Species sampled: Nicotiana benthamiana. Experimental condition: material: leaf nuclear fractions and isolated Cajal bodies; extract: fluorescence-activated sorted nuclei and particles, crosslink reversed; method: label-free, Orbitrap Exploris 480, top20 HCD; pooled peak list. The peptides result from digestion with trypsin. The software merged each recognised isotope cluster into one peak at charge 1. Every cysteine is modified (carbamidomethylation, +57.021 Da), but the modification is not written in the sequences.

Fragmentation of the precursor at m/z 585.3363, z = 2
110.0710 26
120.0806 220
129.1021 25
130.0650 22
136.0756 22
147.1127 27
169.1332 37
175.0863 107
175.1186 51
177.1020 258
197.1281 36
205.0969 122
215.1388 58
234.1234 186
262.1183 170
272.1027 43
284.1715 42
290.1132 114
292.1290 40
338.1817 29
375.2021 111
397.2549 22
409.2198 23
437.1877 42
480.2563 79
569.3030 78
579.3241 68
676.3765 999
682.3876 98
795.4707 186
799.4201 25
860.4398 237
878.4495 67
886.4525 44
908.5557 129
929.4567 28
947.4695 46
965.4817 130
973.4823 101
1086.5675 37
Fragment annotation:
ion	m/z
y1 +K	147.1127
y2 +H	284.1715
y3 +I	397.2549
y5 +GD	569.3030
y6 +L	682.3876
y7 +L	795.4707
y8 +I	908.5557
b2 +NF	262.1183
b3 +I	375.2021
y1-H2O	129.1021
a2	234.1234
Imm-H	110.0710
Imm-F	120.0806
Candidate peptides:
  NFILLGDIHK	99%
PTMs: none
Monoisotopic mass: 1168.6604 Da
Error: -2.0 ppm
Intensity explained: 32%
Backbone bonds with an ion: 7 of 9
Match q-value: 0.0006